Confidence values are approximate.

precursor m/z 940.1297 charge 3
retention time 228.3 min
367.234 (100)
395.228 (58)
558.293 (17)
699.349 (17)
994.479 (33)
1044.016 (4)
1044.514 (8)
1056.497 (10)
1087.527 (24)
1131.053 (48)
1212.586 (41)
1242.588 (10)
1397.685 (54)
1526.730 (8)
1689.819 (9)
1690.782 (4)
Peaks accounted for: 1397.69: y11 | 699.35: y11++ | 1526.73: y12 | 994.48: y16++ | 1044.02: y17++ | 1087.53: y18++ | 1131.05: y19++ | 1212.59: y20++ | 395.23: b4 | 558.29: b5 | 367.23: a4 | 1044.51: y17++ isotope
Peptide call: (-17.03)-QLGIYSSVGQLYEPVDKDQVMFYR, probability 0.90
Modifications: cyclisation to pyroglutamate on the N-terminus | Elemental formula: C129H192N30O39S | Calculated monoisotopic mass: 2817.3684 Da | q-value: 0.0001 | Measured neutral mass: 2817.367 Da | Order not shown by the fragments: Q1-I4, G9-Y12, P14-R24

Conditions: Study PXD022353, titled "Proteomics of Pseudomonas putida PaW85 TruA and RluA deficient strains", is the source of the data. This one is from Pseudomonas putida KT2440. Sample details: strain: PaW85 (KT2440 isogenic); material: whole cells; genotype: truA deletion; medium: M9 glucose + casamino acids; time: mid-log phase. The digest was prepared with trypsin. Data acquired on LTQ Orbitrap XL.